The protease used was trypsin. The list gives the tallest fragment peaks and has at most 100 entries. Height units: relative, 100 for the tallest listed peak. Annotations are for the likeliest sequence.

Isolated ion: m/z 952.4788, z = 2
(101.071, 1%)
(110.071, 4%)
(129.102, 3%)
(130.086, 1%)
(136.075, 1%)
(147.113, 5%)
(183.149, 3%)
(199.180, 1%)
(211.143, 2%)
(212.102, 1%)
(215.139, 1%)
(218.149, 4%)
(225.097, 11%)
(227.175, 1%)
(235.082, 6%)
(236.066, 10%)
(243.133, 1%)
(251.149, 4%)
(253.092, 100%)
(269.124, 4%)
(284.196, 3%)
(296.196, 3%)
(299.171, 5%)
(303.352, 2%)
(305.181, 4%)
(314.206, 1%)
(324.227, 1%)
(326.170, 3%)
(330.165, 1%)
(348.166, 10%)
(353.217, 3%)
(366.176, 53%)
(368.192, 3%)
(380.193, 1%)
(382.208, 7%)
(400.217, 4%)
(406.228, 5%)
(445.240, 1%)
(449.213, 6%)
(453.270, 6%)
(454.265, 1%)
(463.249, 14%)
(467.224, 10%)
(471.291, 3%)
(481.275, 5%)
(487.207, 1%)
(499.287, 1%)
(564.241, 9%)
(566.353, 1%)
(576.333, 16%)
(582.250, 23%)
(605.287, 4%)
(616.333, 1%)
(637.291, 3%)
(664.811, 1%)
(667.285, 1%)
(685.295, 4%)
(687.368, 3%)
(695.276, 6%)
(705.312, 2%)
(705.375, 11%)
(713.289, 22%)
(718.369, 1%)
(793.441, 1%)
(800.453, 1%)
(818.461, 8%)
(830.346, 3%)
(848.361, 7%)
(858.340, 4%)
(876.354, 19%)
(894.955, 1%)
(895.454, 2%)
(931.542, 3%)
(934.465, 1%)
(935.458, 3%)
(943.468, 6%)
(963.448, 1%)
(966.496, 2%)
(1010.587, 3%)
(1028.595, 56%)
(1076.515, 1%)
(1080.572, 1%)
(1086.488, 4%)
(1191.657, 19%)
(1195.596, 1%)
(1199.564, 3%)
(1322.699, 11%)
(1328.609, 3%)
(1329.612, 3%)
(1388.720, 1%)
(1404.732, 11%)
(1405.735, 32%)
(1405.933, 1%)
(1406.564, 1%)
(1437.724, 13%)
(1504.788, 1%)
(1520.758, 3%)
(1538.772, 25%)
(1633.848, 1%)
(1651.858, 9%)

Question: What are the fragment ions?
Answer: 147.11 y1, 218.15 y2, 305.18 y3, 406.23 y4, 463.25 y5, 576.33 y6, 705.38 y7, 818.46 y8, 931.54 y9, 1028.60 y10, 1191.66 y11, 1322.70 y12, 1437.72 y13, 1538.77 y14, 1651.86 y15, 894.96 y16^2, 253.09 b2, 366.18 b3, 467.22 b4, 582.25 b5, 713.29 b6, 876.35 b7, 487.21 b8^2, 1086.49 b9, 1199.56 b10, 1328.61 b11, 664.81 b11^2, 129.10 y1-H2O, 130.09 y1-NH3, 445.24 y5-H2O, 687.37 y7-H2O, 800.45 y8-H2O, 1010.59 y10-H2O, 1520.76 y14-H2O, 1633.85 y15-H2O, 235.08 b2-H2O, 348.17 b3-H2O, 449.21 b4-H2O, 564.24 b5-H2O, 695.28 b6-H2O, 858.34 b7-H2O, 225.10 a2, 685.30 a6, 848.36 a7, 943.47 precursor-H2O^2, 183.15 PI-CO internal, 199.18 IL-CO internal, 211.14 PI internal, 215.14 LT internal, 227.18 IL internal, 243.13 LE internal, 251.15 HL internal, 324.23 PIL internal, 330.17 LTD internal, 453.27 PILE internal, 566.35 PILEL internal, 110.07 imm. H, 136.08 imm. Y, 895.45 y16^2+i, 1329.61 b11+i

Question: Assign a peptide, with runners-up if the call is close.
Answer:
1. DHLTDMYPILELGTSAK - 0.99

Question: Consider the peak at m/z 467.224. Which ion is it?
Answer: The identity of the m/z 467.224 peak is b4: the first 4 residues (DHLT), charge 1+.

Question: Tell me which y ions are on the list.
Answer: y1, y2, y3, y4, y5, y6, y7, y8, y9, y10, y11, y12, y13, y14, y15 and y16.

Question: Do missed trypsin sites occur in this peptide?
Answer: It has none.

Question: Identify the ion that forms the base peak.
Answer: The signal at m/z 253.092 corresponds to b2, namely the first 2 residues (DH), charge 1+.